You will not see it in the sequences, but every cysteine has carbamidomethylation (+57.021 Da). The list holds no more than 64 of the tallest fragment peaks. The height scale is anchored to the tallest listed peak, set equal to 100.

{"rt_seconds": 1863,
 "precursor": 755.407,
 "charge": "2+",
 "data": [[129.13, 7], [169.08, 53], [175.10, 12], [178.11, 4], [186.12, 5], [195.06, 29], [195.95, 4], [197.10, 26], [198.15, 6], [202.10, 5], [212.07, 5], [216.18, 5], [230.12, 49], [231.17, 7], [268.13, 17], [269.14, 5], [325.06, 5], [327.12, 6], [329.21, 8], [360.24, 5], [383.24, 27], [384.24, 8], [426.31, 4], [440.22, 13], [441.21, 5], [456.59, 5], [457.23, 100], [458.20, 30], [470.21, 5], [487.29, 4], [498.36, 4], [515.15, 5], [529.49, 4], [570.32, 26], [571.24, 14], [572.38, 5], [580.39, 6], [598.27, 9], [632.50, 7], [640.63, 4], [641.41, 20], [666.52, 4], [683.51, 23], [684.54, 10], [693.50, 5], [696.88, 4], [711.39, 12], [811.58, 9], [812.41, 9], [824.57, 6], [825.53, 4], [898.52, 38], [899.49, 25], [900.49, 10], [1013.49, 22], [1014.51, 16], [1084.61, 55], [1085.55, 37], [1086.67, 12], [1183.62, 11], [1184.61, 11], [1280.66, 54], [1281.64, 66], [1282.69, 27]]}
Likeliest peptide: TQPVADSQLLPGQR (prob. 99%)
Mods: none | Formula: C64H108N20O22 | Theoretical neutral mass: 1508.7947 Da | Bonds covered: 11 of 13 | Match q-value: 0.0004 | Source protein: Tyrosine-protein kinase (LYN, A0A8D1C944) | Protein's organism: Sus scrofa | Precursor neutral mass: 1508.799 Da
Ions assigned: 175.10 is y1+; 202.10 is a2+; 212.07 is b2-H2O+; 230.12 is b2+; 327.12 is b3+; 360.24 is y3+; 426.31 is b4+; 440.22 is y4-NH3+; 441.21 is y4-NH3+ 13C; 457.23 is y4+; 458.20 is y4+ 13C; 498.36 is y9-H2O++; 570.32 is y5+; 666.52 is y6-NH3+; 683.51 is y6+; 684.54 is y6+ 13C; 811.58 is y7+; 898.52 is y8+; 899.49 is y8+ 13C; 1013.49 is y9+; 1014.51 is y9+ 13C; 1084.61 is y10+; 1085.55 is y10+ 13C; 1183.62 is y11+; 1280.66 is y12+

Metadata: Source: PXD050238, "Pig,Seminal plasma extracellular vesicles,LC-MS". The specimen is from Sus scrofa domesticus. Protease for the digest: trypsin. Which instrument and fragmentation? Orbitrap Fusion and HCD. The fragment scans are low resolution (about ±0.5 m/z).